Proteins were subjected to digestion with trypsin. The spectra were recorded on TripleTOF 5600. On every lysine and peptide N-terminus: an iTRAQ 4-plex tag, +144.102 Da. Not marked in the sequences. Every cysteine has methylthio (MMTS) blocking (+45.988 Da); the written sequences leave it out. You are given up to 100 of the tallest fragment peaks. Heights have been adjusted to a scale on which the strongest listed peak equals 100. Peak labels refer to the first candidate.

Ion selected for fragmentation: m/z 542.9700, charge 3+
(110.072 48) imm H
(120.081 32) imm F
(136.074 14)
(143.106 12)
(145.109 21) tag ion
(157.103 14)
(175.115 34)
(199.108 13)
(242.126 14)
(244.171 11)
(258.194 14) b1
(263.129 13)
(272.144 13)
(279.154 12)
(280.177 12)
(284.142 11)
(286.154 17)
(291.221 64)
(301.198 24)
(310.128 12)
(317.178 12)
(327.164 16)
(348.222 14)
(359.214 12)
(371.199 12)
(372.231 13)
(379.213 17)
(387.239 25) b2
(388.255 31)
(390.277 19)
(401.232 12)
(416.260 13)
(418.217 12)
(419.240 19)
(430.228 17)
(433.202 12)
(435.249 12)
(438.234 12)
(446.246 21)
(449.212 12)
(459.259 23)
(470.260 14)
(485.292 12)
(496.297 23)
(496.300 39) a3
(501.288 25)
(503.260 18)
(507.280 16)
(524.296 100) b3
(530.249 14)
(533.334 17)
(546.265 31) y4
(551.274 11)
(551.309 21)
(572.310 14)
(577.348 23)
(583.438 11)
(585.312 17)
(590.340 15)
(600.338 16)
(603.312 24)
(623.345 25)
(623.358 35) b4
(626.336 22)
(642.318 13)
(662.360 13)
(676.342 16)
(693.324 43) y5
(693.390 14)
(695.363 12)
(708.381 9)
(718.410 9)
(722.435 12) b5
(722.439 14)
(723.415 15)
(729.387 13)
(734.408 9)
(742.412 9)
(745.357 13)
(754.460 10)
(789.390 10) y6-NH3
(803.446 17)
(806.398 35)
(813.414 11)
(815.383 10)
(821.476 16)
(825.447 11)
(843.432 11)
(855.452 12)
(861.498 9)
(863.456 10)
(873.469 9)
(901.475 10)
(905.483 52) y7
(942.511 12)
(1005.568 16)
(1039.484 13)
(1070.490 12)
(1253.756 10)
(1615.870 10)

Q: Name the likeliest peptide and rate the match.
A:
* IEHVVVIFQENR (confident)

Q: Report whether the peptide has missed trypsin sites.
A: Count: 0.

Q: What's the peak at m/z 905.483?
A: At m/z 905.483: y7, corresponding to the last 7 residues (VIFQENR), charge 1+.

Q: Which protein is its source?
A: phospholipase C (DN052_14520, A0A2W1KLD3), residues 45 to 56.